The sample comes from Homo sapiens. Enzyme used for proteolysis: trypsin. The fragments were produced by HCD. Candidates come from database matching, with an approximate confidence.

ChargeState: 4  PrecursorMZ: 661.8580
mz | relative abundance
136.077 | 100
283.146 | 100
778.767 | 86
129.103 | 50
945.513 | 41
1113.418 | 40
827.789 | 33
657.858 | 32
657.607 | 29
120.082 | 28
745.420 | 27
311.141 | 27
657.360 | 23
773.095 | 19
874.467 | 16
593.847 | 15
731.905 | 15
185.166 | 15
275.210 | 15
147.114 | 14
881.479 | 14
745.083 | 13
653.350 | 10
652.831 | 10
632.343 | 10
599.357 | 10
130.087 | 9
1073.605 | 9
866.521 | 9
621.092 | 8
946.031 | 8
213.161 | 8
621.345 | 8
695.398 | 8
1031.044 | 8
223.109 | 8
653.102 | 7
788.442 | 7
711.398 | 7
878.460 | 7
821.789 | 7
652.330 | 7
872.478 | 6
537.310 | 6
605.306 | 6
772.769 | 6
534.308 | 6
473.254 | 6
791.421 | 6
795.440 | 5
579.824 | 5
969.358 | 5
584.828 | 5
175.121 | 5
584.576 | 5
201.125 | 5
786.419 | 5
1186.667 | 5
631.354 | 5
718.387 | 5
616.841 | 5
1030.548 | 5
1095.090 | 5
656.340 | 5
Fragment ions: 147.114 [y1 +K]; 275.210 [y2 +K]; 632.343 [y5 +NNE]; 745.420 [y6 +L]; 874.467 [y7 +E]; 945.513 [y8 +A]; 473.254 [y8 2+]; 1073.605 [y9 +K]; 537.310 [y9 2+]; 593.847 [y10 2+ +L]; 731.905 [y12 2+ +FE]; 788.442 [y13 2+ +I]; 881.479 [y15 2+ +GE]; 711.398 [y18 3+ +NKK]; 745.083 [y19 3+ +T]; 778.767 [y20 3+ +T]; 827.789 [y21 3+ +F]; 621.092 [y21 4+]; 311.141 [b2 +YF]; 786.419 [b13 2+]; 129.103 [y1-H2O]; 130.087 [y1-NH3]; 872.478 [y15-H2O 2+]; 656.340 [b11-H2O 2+]; 283.146 [a2]; 657.360 [precursor-H2O 4+]; 657.607 [precursor-NH3 4+]; 120.082 [immonium F]; 136.077 [immonium Y]; 621.345 [y21 4+ isotope]; 657.858 [precursor-NH3 4+ isotope]
Rank 1: YFTTNKKGEIFELKAELNNEKK
Conf.: very strong
Competing matches: none
Modified residues: none
Formula: C120H190N30O37
Mass error: +4.6 ppm
Bonds covered: 15 of 21
Organism: Homo sapiens